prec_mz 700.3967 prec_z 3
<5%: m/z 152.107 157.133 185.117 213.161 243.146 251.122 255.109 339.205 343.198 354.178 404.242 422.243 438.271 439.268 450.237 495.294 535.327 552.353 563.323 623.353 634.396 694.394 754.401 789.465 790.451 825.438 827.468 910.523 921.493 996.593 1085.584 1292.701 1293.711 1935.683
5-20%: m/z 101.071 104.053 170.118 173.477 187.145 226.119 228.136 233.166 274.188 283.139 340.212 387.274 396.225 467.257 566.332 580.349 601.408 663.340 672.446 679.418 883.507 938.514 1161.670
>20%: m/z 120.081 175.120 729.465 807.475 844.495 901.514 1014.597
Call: LAGPQLVQMFIGDGAK(hib)LVR
Est. probability: 0.90
Alternative assignments: nothing close
Modifications: hydroxyisobutyrylation on K16
Molecular formula: C95H159N25O26S
Explained intensity: 85%
Backbone bonds with an ion: 15 of 18
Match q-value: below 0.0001
Precursor neutral mass: 2098.168 Da
Peak labels: {"imm. Q": 101.071, "imm. M": 104.053, "imm. F": 120.081, "a2": 157.133, "y1": 175.120, "int(LV)": 213.161, "int(PQ)": 226.119, "int(VQ)": 228.136, "y2": 274.188, "int(GPQ)": 283.139, "b4": 339.205, "int(GAK(hib))": 343.198, "int(AGPQ)": 354.178, "y3": 387.274, "int(GPQL)": 396.225, "int(PQLV)": 438.271, "a5": 439.268, "b5-NH3": 450.237, "b5": 467.257, "a6": 552.353, "b6-NH3": 563.323, "int(PQLVQ)": 566.332, "b6": 580.349, "y4": 601.408, "y5": 672.446, "b7": 679.418, "parent-H2O+++": 694.394, "y6": 729.465, "b8-H2O": 789.465, "b8-NH3": 790.451, "b8": 807.475, "y7-NH3": 827.468, "y7": 844.495, "y8-H2O": 883.507, "y8": 901.514, "a9": 910.523, "b9-NH3": 921.493, "b9": 938.514, "y9-H2O": 996.593, "y9": 1014.597, "b10": 1085.584, "y10": 1161.670, "y11": 1292.701, "y11 M+1": 1293.711}

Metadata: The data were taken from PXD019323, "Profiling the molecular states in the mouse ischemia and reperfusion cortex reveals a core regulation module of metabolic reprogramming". The sample material stems from Mus musculus. Protein digestion was performed with trypsin. How were the spectra acquired? On Q Exactive Plus, using HCD.